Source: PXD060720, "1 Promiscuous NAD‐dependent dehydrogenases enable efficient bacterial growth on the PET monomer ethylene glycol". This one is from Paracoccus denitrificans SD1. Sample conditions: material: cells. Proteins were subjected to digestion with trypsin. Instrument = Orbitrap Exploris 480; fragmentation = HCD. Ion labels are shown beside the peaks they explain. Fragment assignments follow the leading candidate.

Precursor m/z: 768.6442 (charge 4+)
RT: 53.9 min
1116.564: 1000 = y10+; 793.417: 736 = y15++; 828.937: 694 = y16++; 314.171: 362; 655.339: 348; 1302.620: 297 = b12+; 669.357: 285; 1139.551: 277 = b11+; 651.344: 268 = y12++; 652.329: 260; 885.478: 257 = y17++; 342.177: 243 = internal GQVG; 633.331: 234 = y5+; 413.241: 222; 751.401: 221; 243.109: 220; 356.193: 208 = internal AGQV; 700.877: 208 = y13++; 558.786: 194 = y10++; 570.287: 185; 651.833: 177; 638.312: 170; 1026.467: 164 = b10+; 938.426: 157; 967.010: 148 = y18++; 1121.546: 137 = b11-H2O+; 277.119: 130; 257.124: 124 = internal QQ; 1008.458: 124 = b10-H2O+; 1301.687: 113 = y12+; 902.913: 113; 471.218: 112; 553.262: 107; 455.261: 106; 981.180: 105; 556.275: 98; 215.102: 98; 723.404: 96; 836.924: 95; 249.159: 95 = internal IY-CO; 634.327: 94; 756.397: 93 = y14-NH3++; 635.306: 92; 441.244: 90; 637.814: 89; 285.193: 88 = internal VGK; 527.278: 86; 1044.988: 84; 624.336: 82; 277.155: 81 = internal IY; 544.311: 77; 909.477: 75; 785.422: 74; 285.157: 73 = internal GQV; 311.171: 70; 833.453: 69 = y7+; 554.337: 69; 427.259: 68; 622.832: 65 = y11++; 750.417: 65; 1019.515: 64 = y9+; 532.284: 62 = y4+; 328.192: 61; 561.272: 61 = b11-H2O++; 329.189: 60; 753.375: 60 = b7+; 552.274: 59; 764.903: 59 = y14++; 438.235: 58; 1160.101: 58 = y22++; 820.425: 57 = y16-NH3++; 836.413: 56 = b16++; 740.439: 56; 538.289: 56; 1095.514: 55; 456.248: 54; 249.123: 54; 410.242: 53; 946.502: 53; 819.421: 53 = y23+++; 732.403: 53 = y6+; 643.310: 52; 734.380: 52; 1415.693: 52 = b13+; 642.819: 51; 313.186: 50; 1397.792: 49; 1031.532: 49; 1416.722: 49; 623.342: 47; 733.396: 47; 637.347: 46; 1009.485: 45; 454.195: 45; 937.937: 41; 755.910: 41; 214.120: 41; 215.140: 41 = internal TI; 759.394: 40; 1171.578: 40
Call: MSQAVVHN(+0.98)GTIYLAGQVGKPGETVTQQTR - 95%
Modifications: deamidation on N8; Elemental formula: C131H215N39O44S; Calculated mass: 3070.5506 Da; Precursor error: -0.9 ppm; Intensity explained: 52%; Bonds covered: 17 of 28; Protein match: Endoribonuclease L-PSP (Pden_3910, A1B8Y2); Residues: 13-41; Organism: Paracoccus denitrificans